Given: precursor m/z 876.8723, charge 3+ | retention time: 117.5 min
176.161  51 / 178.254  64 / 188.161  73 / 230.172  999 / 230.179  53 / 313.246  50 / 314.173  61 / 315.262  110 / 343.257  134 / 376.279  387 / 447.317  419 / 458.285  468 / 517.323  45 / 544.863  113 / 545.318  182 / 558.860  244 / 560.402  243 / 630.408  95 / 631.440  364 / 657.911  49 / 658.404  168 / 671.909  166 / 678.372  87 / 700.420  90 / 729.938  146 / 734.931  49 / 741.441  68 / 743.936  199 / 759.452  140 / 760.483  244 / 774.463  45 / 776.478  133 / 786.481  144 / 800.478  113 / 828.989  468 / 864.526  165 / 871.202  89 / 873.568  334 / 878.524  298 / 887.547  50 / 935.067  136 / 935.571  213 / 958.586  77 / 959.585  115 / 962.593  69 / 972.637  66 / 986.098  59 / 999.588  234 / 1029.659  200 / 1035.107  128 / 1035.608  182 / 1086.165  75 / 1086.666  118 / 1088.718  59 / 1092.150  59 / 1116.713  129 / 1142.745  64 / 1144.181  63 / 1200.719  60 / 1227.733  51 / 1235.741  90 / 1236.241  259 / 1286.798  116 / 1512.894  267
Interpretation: [TMT6plex]-LDSLTK[TMT6plex]PQ[Deamidated]GSLGVLEALAK[TMT6plex]
P(correct): 98%
PTMs: a TMT 6/10/11-plex tag on the N-terminus, a TMT 6/10/11-plex tag on K6, deamidation on Q8 and a TMT 6/10/11-plex tag on K19
Calculated mass: 2627.5718 Da
Precursor mass error: +8.8 ppm
Measured neutral mass: 2627.595 Da
Stretches of unproven order: P7-Q8
Ions assigned:
376.279 y1
447.317 y2
560.402 y3
631.440 y4
760.483 y5
873.568 y6
972.637 y7
1029.659 y8
1142.745 y9
1286.798 y11
1512.894 y13
986.098 y15(2+)
1086.165 y17(2+)
343.257 b1
458.285 b2
545.318 b3
658.404 b4
759.452 b5
1116.713 b6
558.860 b6(2+)
671.909 b8(2+)
700.420 b9(2+)
743.936 b10(2+)
800.478 b11(2+)
828.989 b12(2+)
878.524 b13(2+)
935.067 b14(2+)
999.588 b15(2+)
1035.107 b16(2+)
741.441 b5-H2O
734.931 b10-H2O(2+)
315.262 a1
517.323 a3
630.408 a4
1088.718 a6
871.202 precursor-NH3(3+)
314.173 int(LEA)
230.172 tag ion
935.571 b14(2+) M+1
1035.608 b16(2+) M+1
1086.666 y17(2+) M+1

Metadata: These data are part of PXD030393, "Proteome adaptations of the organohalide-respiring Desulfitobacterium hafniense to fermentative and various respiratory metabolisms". The sample is from Desulfitobacterium hafniense DCB-2. Sample details: strain: DCB-2; material: cells; extract: OFF-Gel peptide fraction; fraction: 02. Cleavage enzyme: trypsin. The peptide ions were fragmented by HCD; the mass spectrometer was Orbitrap Fusion Lumos.